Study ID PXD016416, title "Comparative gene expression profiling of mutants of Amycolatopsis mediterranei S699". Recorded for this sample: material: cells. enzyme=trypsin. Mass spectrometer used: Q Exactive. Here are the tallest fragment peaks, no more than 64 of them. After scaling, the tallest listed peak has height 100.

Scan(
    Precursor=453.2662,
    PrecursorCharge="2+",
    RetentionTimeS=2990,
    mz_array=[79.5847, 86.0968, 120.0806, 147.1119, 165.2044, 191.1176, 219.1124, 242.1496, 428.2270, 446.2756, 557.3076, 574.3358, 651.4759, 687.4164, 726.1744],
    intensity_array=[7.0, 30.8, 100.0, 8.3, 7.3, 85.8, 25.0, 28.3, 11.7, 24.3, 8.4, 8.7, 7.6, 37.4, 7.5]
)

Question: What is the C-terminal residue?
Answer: Lysine (K).

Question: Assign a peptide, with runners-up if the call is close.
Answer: AFLQWLK 99%

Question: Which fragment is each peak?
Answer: 86.0968: imm L/I, 120.0806: imm F, 147.1119: y1, 191.1176: a2, 219.1124: b2, 242.1496: int LQ, 428.2270: int LQW, 446.2756: y3, 557.3076: y4-NH3, 574.3358: y4, 687.4164: y5